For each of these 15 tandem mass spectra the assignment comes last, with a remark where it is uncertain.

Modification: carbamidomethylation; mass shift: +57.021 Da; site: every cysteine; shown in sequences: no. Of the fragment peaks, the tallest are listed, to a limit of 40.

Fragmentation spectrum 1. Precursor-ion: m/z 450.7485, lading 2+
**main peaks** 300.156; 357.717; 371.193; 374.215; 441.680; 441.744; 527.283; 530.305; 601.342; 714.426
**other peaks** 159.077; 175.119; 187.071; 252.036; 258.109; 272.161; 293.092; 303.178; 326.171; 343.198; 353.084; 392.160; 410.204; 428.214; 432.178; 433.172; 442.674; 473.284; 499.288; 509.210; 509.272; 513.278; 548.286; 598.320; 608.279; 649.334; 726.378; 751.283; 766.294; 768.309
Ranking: {"GEIAGVAQR": "99%"}
Fragment matches: a2 = 159.077; y1 = 175.119; b2 = 187.071; a3 = 272.161; b3 = 300.156; y2 = 303.178; a4 = 343.198; y7++ = 357.717; b4 = 371.193; y3 = 374.215; b5-H2O = 410.204; b5 = 428.214; precursor-H2O++ = 441.744; y4 = 473.284; a6 = 499.288; b6-H2O = 509.272; y5-NH3 = 513.278; b6 = 527.283; y5 = 530.305; b7 = 598.320; y6 = 601.342; y7 = 714.426; b8 = 726.378

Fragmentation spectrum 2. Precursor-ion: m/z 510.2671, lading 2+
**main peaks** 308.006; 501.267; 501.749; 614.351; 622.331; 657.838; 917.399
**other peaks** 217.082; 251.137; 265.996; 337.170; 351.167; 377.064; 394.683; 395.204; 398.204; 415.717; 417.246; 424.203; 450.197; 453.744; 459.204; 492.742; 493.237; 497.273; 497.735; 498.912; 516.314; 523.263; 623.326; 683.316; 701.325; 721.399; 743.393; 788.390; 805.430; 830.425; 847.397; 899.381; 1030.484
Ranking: {"[Acetyl]-AGQVVQYGR": "99%"}
Fragment matches: y3 = 395.204; b4 = 398.204; y8++ = 453.744; b5 = 497.273; precursor-H2O++ = 501.267; y4 = 523.263; y5 = 622.331; y6 = 721.399; b7 = 788.390

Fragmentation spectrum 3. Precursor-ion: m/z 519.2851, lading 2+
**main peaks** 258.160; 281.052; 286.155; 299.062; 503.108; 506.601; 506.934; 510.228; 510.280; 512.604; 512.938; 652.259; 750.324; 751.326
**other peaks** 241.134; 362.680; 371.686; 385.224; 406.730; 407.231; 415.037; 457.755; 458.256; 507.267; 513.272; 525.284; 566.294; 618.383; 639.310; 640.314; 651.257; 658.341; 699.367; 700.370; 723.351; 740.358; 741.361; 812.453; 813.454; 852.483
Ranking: {"ANSFITSLGK": "60%"}
Fragment matches: precursor-H2O++ = 510.280; y6 = 618.383; y8 = 852.483

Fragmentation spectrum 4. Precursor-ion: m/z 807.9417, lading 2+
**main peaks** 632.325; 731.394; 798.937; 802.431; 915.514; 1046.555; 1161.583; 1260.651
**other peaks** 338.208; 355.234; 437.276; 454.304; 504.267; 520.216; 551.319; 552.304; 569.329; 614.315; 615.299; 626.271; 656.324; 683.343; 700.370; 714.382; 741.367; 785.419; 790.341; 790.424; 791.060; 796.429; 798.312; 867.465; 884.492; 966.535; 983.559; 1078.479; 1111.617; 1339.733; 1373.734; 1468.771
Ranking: {"QLLVDMIAVQDLEK": "99%"}
Fragment matches: b3-NH3 = 338.208; b3 = 355.234; b4-NH3 = 437.276; b4 = 454.304; y4 = 504.267; b5-H2O = 551.319; b5-NH3 = 552.304; b5 = 569.329; y5-H2O = 614.315; y5-NH3 = 615.299; y5 = 632.325; b6-NH3 = 683.343; b6 = 700.370; y6 = 731.394; b7-NH3 = 796.429; precursor-H2O++ = 798.937; y7 = 802.431; b8-NH3 = 867.465; b8 = 884.492; y8 = 915.514; b9-NH3 = 966.535; b9 = 983.559; y9 = 1046.555; b10 = 1111.617; y10 = 1161.583; y11 = 1260.651; b12 = 1339.733; y12 = 1373.734; b13 = 1468.771

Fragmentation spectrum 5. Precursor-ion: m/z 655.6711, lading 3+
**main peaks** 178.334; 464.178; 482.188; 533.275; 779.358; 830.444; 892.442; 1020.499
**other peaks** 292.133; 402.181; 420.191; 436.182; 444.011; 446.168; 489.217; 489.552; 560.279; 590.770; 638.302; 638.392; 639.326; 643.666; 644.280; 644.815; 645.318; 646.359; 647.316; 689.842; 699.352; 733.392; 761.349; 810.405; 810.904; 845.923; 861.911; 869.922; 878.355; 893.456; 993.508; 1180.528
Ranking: {"IISELDCLQSFAEIAQK": "60%"}
Fragment matches: y15++ = 869.922; y8 = 893.456

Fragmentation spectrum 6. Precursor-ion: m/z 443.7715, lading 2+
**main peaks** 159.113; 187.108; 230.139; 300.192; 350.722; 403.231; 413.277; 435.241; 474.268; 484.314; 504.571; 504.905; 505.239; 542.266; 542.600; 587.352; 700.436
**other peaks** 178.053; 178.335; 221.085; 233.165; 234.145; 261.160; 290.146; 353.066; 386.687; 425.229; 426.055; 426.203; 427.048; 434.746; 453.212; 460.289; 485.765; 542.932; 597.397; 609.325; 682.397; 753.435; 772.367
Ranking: {"SVLIALDR": "99%"}
Fragment matches: a2 = 159.113; b2 = 187.108; y2 = 290.146; b3 = 300.192; y6++ = 350.722; y3 = 403.231; b4 = 413.277; y4 = 474.268; b5 = 484.314; y5 = 587.352; b6 = 597.397; y6 = 700.436

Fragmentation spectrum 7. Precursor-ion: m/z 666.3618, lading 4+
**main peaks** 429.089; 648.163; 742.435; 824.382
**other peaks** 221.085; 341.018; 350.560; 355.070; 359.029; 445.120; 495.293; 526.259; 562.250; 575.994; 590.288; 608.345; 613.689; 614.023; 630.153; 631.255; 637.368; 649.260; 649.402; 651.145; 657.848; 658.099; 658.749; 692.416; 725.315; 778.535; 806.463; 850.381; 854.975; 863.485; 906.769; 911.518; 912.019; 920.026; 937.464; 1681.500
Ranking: {"IGEFDYVLNQPLYQLIEQVKPR": "90%"}
Fragment matches: y12+++ = 495.293; b5 = 562.250; y14+++ = 575.994; y15+++ = 613.689; y15+++ isotope = 614.023; y10++ = 637.368; b6 = 725.315; y12++ = 742.435; y13++ = 806.463; b7 = 824.382; y14-NH3++ = 854.975; y14++ = 863.485; y15-NH3++ = 911.518; y15-NH3++ isotope = 912.019; y15++ = 920.026; b8 = 937.464

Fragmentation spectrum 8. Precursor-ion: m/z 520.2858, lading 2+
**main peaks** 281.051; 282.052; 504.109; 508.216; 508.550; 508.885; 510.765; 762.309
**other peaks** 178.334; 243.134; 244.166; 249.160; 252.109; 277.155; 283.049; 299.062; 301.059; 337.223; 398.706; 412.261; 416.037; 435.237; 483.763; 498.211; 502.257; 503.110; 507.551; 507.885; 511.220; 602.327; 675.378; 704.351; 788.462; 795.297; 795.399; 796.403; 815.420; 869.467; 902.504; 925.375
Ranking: {"HNITATINR": "90%"}
Fragment matches: b2 = 252.109; y6 = 675.378; y7 = 788.462; y8 = 902.504

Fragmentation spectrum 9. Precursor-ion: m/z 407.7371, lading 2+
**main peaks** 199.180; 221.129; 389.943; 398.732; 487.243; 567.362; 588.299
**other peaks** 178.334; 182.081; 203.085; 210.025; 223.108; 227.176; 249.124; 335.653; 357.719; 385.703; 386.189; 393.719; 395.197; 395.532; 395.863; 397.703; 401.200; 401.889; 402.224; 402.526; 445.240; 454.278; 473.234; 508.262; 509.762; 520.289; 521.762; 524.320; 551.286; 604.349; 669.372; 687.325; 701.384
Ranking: {"ILTGEGPK": "85%"}
Fragment matches: a2 = 199.180; b2 = 227.176; precursor-H2O++ = 398.732; int LTGE = 401.200; y5 = 487.243; y6 = 588.299; y7 = 701.384

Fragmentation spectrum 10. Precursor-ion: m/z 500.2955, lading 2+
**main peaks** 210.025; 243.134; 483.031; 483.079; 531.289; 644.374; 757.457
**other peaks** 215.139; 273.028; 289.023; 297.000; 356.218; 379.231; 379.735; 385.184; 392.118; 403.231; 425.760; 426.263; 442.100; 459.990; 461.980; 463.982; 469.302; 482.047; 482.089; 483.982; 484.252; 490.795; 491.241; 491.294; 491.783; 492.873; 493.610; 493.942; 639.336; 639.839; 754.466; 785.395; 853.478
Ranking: {"LELLQQQK": "35%", "IEILQQQK": "30%", "IELLQQQK": "30%"}
Fragment matches for the first candidate: a2 = 215.139; b2 = 243.134; b3 = 356.218; y6++ = 379.231; int QQQ = 385.184; y3 = 403.231; b4 = 469.302; precursor-H2O++ = 491.294; precursor-NH3++ = 491.783; y4 = 531.289; y5 = 644.374; y6 = 757.457; b7 = 853.478

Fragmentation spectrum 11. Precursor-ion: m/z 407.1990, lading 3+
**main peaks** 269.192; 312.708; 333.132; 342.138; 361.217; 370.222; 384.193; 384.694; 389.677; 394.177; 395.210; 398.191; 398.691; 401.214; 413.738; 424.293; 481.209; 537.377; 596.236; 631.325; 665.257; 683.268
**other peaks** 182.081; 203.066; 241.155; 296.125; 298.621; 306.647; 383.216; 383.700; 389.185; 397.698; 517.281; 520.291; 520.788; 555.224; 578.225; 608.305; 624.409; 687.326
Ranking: {"HLEIDNDAHR": "60%"}
Fragment matches: y5++ = 306.647; y3 = 383.216; y4-NH3 = 481.209; b5 = 608.305

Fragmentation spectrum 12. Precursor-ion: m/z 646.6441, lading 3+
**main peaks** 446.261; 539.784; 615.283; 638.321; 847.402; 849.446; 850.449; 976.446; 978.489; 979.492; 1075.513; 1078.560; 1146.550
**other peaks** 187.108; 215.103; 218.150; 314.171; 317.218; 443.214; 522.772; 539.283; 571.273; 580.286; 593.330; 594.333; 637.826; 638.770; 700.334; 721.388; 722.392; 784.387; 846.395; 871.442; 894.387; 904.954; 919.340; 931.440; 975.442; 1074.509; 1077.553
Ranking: {"KYPEVNAEIDGDDMITK": "60%"}
Fragment matches: b9++ = 522.772; b10-H2O++ = 571.273; b10++ = 580.286; b7-H2O = 784.387; y8 = 894.387; b8 = 931.440

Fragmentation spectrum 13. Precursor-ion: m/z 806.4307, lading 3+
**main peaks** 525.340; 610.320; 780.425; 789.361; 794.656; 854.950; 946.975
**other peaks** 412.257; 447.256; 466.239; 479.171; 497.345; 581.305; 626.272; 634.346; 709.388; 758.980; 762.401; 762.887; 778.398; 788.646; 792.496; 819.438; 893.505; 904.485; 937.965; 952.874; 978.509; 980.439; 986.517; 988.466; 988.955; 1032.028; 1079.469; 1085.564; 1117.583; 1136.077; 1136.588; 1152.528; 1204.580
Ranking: {"AIAVGIPGIQVDGM[Oxidation]DALAVYQATK": "90%"}
Fragment matches: b5 = 412.257; y4 = 447.256; a6 = 497.345; b6 = 525.340; y5 = 610.320; y6 = 709.388; y7 = 780.425; b9 = 792.496; y8 = 893.505; y18-H2O++ = 937.965; y18++ = 946.975; y20++ = 1032.028

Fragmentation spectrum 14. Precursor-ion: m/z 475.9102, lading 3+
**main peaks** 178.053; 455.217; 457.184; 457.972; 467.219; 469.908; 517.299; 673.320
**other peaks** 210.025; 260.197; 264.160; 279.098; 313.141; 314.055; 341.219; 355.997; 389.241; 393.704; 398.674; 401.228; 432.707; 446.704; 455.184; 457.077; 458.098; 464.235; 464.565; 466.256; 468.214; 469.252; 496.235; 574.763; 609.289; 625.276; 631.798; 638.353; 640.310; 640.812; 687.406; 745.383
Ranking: {"HGVAMENGLQELK": "99%"}
Fragment matches: y2 = 260.197; b6++ = 313.141; y3 = 389.241; b8++ = 398.674; y7++ = 401.228; b9-NH3++ = 446.704; b9++ = 455.217; precursor-H2O+++ = 469.908; b5 = 496.235; y4 = 517.299; b11-H2O++ = 574.763; b6 = 625.276; b12-NH3++ = 631.798; b12++ = 640.310; b12++ isotope = 640.812; y6 = 687.406

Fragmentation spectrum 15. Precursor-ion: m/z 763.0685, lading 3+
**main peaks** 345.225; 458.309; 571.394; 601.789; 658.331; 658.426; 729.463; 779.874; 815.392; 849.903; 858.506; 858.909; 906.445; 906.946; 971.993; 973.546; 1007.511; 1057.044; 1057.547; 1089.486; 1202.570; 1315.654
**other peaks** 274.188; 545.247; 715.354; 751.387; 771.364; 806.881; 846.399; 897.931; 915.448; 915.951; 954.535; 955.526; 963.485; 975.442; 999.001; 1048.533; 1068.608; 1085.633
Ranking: {"TPGFSGADLENLLNEASLIAVR": "98%"}
Fragment matches: y2 = 274.188; y3 = 345.225; y4 = 458.309; y5 = 571.394; y6 = 658.426; y7 = 729.463; b9 = 846.399; y8 = 858.506; y9-H2O = 954.535; y9-NH3 = 955.526; b10 = 975.442; y10-NH3 = 1068.608; y10 = 1085.633; b11 = 1089.486; b12 = 1202.570; b13 = 1315.654

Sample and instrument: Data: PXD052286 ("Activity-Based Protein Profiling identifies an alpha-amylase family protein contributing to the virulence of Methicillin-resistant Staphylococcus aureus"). The analysed material came from Staphylococcus aureus. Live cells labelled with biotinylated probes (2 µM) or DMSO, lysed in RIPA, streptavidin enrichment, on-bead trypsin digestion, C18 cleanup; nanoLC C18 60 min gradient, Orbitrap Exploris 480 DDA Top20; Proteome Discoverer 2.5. Experimental condition: strain: USA300 JE2; material: cells; medium: tryptic soy agar with 100 mM MgCl2; time: 24 h growth; extract: streptavidin enrichment of probe-labelled proteins. The peptides result from digestion with trypsin. The fragmentation method was CID.